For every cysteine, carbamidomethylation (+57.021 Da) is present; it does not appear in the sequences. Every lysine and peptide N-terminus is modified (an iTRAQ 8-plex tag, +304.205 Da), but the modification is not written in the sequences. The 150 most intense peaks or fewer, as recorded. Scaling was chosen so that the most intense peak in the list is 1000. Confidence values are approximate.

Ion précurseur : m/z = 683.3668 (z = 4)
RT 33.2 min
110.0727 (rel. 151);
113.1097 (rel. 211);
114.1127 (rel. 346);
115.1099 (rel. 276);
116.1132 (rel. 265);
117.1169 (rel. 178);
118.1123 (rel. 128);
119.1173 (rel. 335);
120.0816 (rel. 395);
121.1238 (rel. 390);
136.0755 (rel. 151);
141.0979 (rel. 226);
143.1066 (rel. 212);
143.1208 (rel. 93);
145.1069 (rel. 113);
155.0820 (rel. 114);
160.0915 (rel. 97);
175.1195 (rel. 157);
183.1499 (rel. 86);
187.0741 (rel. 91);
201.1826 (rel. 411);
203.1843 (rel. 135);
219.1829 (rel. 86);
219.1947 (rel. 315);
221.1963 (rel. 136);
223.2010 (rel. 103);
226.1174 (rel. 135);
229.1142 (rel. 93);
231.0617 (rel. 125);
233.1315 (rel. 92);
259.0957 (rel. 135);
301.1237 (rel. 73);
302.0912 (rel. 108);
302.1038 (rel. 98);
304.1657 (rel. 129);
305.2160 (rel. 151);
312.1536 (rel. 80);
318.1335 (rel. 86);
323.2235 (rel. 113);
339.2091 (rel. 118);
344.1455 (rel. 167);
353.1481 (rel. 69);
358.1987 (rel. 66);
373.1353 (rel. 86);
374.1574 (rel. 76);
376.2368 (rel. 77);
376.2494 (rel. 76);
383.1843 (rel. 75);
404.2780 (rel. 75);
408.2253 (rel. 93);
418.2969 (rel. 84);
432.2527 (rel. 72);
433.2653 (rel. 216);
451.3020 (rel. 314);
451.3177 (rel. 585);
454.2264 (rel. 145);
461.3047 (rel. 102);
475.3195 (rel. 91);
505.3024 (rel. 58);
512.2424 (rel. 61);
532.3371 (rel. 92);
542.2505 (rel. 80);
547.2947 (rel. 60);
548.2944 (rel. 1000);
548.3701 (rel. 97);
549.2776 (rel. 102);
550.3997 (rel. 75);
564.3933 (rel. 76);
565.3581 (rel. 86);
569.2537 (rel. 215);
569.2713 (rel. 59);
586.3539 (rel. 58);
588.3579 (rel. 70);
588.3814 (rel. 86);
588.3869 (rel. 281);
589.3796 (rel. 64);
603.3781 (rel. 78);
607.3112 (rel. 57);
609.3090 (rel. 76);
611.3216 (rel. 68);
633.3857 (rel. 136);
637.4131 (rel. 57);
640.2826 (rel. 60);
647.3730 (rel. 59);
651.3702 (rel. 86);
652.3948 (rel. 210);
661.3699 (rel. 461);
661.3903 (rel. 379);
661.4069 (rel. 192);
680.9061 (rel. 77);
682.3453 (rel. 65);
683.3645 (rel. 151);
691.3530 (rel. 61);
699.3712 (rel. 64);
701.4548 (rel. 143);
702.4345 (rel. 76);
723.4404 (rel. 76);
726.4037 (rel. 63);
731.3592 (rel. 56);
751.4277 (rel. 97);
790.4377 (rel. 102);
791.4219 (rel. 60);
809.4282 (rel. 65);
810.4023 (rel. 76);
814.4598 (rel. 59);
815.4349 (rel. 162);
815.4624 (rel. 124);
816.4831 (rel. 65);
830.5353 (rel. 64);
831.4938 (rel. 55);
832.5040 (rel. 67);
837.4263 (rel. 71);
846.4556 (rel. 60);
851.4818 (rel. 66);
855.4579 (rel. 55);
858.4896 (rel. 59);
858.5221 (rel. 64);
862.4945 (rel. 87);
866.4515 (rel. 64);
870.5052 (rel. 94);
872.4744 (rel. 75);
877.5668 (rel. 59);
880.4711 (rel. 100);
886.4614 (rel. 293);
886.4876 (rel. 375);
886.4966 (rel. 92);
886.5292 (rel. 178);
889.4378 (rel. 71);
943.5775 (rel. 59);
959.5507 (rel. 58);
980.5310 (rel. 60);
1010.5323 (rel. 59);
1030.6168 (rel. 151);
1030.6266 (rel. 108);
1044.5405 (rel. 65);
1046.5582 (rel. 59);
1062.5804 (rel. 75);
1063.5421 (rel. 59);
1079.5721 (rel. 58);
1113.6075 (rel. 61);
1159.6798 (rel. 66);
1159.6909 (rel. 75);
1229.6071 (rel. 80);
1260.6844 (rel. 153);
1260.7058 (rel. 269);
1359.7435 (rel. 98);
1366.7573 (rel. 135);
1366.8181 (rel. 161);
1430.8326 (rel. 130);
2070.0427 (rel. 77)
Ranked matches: {"QDLPGALDDAAVTESLELHK": "99%"}
Modifications: only the fixed ones
Formula: C105[13C]14H196N30[15N]2O40
Calculated monoisotopic mass: 2729.4697 Da
Error: -11.6 ppm
Intensity explained: 33%
Cleavages seen: 15 of 19
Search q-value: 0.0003
Assigned peaks:
548.2944: b2
451.3177: y1
661.3903: b3
114.1127: tag reporter
119.1173: tag reporter
115.1099: tag reporter
1260.7058: y8
116.1132: tag reporter
433.2653: b1
569.2537: int. PGALDD
113.1097: tag reporter
117.1169: tag reporter
344.1455: int. LDD
1030.6168: y6
110.0727: imm H
454.2264: int. PGALD
701.4548: y3
633.3857: a3
226.1174: int. PGA
1430.8326: y10
118.1123: tag reporter
815.4624: b5
751.4277: y11²⁺
886.4966: b6
373.1353: int. DDAA
588.3814: y2
1229.6071: b9
1159.6798: y7
589.3796: y2 isotope
866.4515: y13²⁺
943.5775: y5

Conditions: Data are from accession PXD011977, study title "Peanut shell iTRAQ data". Sample organism: Arachis hypogaea. The sample: run type: fraction series; material: shell; extract: high-pH reversed-phase peptide fraction; itraq channels: mixed treatment conditions. enzyme=trypsin. The instrument was TripleTOF 5600.